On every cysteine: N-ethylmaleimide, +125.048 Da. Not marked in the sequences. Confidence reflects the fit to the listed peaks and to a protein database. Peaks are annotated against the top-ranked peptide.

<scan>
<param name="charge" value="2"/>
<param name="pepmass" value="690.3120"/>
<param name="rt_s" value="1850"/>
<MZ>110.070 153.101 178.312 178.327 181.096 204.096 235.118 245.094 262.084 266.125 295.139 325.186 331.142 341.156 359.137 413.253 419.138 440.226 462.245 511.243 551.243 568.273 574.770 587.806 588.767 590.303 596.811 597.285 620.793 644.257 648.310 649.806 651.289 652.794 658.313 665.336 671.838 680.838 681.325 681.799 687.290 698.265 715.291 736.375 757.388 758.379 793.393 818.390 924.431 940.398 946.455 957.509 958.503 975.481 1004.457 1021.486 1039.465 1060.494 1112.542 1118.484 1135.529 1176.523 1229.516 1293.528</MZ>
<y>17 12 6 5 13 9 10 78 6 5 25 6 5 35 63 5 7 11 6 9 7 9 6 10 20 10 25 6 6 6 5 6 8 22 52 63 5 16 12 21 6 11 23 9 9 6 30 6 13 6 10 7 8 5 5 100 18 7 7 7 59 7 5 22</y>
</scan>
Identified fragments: 110.070 [imm(H)], 181.096 [b2-CH4SO], 204.096 [y2], 245.094 [b2], 262.084 [int(M(ox)N)], 266.125 [int(HQ)], 295.139 [b3-CH4SO], 325.186 [int(PQV)], 331.142 [a3], 341.156 [y3], 359.137 [b3], 440.226 [y4], 462.245 [int(PQVH)], 511.243 [y10++], 588.767 [b11++], 590.303 [int(PQVHQ)], 644.257 [b6], 648.310 [y6-NH3], 651.289 [b7-CH4SO], 652.794 [b12++], 658.313 [parent-CH4SO++], 665.336 [y6], 681.799 [parent-NH3++], 687.290 [a7], 698.265 [b7-NH3], 715.291 [b7], 736.375 [y7], 793.393 [y8], 924.431 [y9], 940.398 [b9], 1004.457 [y10-NH3], 1021.486 [y10], 1039.465 [b10], 1135.529 [y11], 1176.523 [b11]
Sequences that fit:
1. PM(ox)NPMGAPQVHQG [90%]
2. P(ox)MNPMGAPQVHQG [10%]
Calculated monoisotopic mass: 1378.6122 Da | Explained intensity: 76% | Backbone bonds with an ion: 10 of 12 | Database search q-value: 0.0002 | Protein's organism: Rhodotorula toruloides | Residues whose order the peaks leave open: P1-M2, P8-Q9

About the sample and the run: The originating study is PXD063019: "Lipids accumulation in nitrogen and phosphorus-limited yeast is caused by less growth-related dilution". Species in the dataset: Yarrowia lipolytica and Rhodotorula toruloides. Conditions of this sample: strain: IFO0880; material: cells; method: label-free data-dependent acquisition, Orbitrap Fusion Lumos. Proteolysis: trypsin. How were the ions fragmented? By HCD.